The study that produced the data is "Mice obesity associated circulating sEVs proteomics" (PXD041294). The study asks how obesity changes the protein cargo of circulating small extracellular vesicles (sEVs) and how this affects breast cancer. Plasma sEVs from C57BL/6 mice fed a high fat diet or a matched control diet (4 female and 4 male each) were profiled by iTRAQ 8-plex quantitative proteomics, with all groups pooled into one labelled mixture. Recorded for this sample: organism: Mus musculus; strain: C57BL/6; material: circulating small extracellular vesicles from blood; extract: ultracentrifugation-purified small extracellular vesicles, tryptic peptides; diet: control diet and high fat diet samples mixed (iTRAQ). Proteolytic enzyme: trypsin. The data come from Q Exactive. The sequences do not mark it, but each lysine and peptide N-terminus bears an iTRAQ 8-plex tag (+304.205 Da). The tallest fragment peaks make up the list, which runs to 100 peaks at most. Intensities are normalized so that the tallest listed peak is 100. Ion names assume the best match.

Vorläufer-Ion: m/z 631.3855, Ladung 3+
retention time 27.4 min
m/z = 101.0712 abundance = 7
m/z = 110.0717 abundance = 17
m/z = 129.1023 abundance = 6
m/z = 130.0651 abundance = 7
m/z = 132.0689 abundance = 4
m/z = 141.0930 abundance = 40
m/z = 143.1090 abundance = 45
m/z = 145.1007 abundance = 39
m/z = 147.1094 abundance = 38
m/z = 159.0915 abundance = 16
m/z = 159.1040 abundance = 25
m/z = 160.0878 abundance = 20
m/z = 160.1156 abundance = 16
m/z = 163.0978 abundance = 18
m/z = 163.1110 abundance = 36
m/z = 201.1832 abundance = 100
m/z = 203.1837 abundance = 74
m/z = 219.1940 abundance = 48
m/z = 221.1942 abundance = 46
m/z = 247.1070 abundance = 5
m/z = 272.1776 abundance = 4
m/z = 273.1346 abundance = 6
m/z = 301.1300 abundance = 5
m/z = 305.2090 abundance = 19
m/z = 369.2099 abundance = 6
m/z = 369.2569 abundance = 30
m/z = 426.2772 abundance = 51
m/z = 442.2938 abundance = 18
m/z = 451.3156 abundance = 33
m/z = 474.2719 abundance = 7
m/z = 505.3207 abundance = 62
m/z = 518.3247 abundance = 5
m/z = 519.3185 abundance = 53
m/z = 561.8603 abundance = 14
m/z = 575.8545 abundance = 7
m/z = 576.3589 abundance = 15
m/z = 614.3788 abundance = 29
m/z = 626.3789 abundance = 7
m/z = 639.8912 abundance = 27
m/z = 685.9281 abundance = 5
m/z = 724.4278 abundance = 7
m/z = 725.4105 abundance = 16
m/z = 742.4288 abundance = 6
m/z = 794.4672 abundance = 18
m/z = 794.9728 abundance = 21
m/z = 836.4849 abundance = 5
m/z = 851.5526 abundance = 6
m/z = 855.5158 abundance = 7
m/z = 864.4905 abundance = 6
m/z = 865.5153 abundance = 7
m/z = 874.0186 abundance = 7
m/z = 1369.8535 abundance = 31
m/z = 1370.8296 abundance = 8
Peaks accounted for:
519.3185  b3++
426.2772  b2++
451.3156  y1+
369.2569  b1++
614.3788  y2+
639.8912  b5++
305.2090  intact tag
159.0915  imm. W
725.4105  y3-NH3+
101.0712  imm. Q
724.4278  y3-H2O+
855.5158  y4+
575.8545  b4++
742.4288  y3+
851.5526  b2+
Potential peptides:
* KNWIQYK: very high
Modifications: only the fixed ones; Calculated monoisotopic mass: 1891.1448 Da; Explained intensity: 27%; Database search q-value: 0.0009